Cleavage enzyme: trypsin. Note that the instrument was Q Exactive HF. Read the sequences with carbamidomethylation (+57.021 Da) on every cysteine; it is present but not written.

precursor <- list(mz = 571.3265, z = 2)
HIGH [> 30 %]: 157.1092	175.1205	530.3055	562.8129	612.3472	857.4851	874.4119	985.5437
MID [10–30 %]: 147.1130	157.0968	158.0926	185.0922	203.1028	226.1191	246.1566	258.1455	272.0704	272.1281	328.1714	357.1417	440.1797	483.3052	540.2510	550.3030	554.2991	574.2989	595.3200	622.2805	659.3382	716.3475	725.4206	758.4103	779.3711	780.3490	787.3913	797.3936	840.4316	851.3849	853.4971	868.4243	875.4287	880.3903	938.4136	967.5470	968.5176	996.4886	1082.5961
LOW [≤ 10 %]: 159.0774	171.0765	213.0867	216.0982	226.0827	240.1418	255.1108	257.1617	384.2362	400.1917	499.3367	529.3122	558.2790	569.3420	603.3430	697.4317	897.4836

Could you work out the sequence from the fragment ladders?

Precursor (2+) at m/z 571.3265: neutral mass 1140.638 Da.

y ladder, starting at 19.018 for water plus a proton, read from the C-terminus:
y1 175.1205: +156.1027 = R
y(n) 530.3055: +355.1850 = a gap of unknown composition
y(n) 659.3382: +129.0327 = E
y(n) 758.4103: +99.0721 = V
y(n) 857.4851: +99.0748 = V
y(n) 985.5437: +128.0586 = Q
Step from the final y ion to the whole peptide (MH+): 156.10 = R

b ions read from the N-terminal end; the starting point is a proton (1.007):
b(n) 384.2362: +383.2289 = a gap of unknown composition
b(n) 483.3052: +99.0690 = V
b(n) 612.3472: +129.0420 = E
b(n) 725.4206: +113.0734 = L/I
b(n) 853.4971: +128.0765 = Q
b(n) 967.5470: +114.0499 = N
(MH+ - H2O) less the final b ion: 156.09 = R

RQVVELQNR matches; calculated mass 1140.636 Da. The masses do not tell L from I, so that choice is not read from the ladders.

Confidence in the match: 99%
Ion assignments:
- y1-18, 157.1092
- y1-17, 158.0926
- y1, 175.1205
- b3, 384.2362
- y3-17, 400.1917
- b4, 483.3052
- y4, 530.3055
- precursor-17^2, 562.8129
- b5-17, 595.3200
- b5, 612.3472
- y5, 659.3382
- a6, 697.4317
- b6, 725.4206
- y6, 758.4103
- b7, 853.4971
- y7, 857.4851
- b8, 967.5470
- y8-17, 968.5176
- y8, 985.5437